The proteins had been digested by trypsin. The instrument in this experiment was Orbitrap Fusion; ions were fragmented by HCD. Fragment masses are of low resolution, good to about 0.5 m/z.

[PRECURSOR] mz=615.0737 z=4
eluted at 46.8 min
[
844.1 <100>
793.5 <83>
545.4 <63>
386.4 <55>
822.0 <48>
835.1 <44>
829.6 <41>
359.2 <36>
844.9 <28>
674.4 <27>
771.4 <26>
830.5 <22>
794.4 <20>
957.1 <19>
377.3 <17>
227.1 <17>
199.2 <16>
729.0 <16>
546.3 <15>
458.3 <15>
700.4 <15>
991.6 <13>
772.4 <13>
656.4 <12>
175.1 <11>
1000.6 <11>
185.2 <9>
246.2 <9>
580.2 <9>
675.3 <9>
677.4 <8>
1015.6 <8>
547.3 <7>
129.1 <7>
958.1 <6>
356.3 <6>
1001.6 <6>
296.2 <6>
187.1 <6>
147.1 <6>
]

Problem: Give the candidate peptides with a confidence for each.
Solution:
* VVRTEDEMGLRVAETPESVIAR: 99%

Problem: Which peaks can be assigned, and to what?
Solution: 175.1: y1 | 199.2: b2 | 246.2: y2 | 359.2: y3 | 386.4: y7++ | 458.3: y4 | 545.4: y5 | 546.3: y5 iso1 | 656.4: y6-H2O | 674.4: y6 | 675.3: y6 iso1 | 700.4: b6 | 729.0: b13++ | 771.4: y7 | 772.4: y7 iso1 | 793.5: b14++ | 835.1: b15-H2O++ | 844.1: b15++ | 957.1: b17++ | 991.6: b18-H2O++ | 1000.6: b18++

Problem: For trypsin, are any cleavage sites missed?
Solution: It contains 2, located after R3 and R11.

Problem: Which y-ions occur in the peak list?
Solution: y1, y2, y3, y4, y5, y6 and y7.

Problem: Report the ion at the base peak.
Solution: m/z 844.1 is assigned as b15++, that is, the first 15 residues (VVRTEDEMGLRVAET), charge 2+.